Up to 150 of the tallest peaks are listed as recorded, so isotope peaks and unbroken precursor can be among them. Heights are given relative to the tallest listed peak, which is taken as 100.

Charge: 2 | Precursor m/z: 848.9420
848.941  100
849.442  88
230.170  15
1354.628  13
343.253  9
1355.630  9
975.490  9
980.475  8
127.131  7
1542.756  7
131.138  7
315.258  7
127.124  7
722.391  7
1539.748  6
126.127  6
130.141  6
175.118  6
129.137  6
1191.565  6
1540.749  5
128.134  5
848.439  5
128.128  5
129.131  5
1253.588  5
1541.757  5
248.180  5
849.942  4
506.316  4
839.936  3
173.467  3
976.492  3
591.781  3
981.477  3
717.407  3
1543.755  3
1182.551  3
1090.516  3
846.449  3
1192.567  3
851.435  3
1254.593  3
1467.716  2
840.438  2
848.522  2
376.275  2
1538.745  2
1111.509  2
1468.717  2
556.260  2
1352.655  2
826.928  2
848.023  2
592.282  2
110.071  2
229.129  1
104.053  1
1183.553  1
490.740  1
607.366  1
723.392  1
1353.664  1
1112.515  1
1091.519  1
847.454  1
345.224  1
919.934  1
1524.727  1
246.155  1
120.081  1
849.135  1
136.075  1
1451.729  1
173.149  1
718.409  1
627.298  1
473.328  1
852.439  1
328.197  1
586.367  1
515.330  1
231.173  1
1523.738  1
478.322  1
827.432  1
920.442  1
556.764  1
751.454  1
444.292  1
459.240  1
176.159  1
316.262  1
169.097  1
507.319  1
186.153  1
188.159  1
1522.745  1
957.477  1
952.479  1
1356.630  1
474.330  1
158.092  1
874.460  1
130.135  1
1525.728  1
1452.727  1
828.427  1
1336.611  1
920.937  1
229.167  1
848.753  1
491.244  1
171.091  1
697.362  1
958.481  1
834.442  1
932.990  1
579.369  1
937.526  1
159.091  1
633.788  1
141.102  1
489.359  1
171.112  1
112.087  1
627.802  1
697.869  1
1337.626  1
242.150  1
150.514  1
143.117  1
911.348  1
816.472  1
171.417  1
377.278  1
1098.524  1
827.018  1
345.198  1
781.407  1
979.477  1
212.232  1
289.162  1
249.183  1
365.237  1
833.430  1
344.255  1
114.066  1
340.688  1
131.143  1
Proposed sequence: (tmt)-IYTDEEMAAVVAR - very strong, 99%
Modified residues: a TMT 6/10/11-plex tag on the N-terminus; Chemical formula: C71[13C]4H122N17[15N]O24S; Monoisotopic mass: 1695.8705 Da; Mass error: -0.6 ppm; Matched intensity: 81%; Bonds covered: 12 of 12; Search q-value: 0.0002; Protein's organism: Chaetomium thermophilum; Order not shown by the fragments: none
Labelled peaks:
ion	m/z
y1	175.118
y2	246.155
y3	345.224
y4	444.292
y5	515.330
y6	586.367
y7	717.407
y8	846.449
y9	975.490
y10	1090.516
y11	1191.565
y12	1354.628
b1	343.253
b2	506.316
b3	607.366
b4	722.391
b5	851.435
b6	980.475
b7	1111.509
b8	1182.551
b9	1253.588
b10	1352.655
b11	1451.729
y1-NH3	158.092
y2-NH3	229.129
y3-NH3	328.197
y9-H2O	957.477
y12-H2O	1336.611
b5-H2O	833.430
a1	315.258
a2	478.322
a3	579.369
a6	952.479
p-H2O++	839.936
p++	848.941
AV-CO internal	143.117
AV internal	171.112
AAV internal	242.150
immonium M	104.053
immonium R-NH3	112.087
immonium Y	136.075
intact tag	230.170
reporter	126.127
reporter	127.124
reporter	127.131
reporter	128.128
reporter	128.134
reporter	129.131
reporter	129.137
reporter	130.135
reporter	130.141
reporter	131.138
reporter	131.143
intact tag isotope	231.173
a1 isotope	316.262
b1 isotope	344.255
b2 isotope	507.319
y7 isotope	718.409
b4 isotope	723.392
p-H2O++ isotope	840.438
y8 isotope	847.454
p++ isotope	849.442
p++ 2nd isotope	849.942
b5 isotope	852.439
y9-H2O isotope	958.481
y9 isotope	976.492
b6 isotope	981.477
y10 isotope	1091.519
b7 isotope	1112.515
b8 isotope	1183.553
y11 isotope	1192.567
b9 isotope	1254.593
y12-H2O isotope	1337.626
b10 isotope	1353.664
y12 isotope	1355.630
y12 2nd isotope	1356.630
b11 isotope	1452.727

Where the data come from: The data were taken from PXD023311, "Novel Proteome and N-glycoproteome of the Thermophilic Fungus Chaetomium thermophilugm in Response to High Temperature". The biological source of the sample is Thermochaetoides thermophila. Sample conditions: strain: CGMCC 3.17990; material: mycelium; medium: CCM medium; time: 3 days growth; temperature: 30, 50 and 55 °C mixed in one TMT set; fraction: 9. The protease used was trypsin. Spectra from Q Exactive Plus, fragmentation method HCD.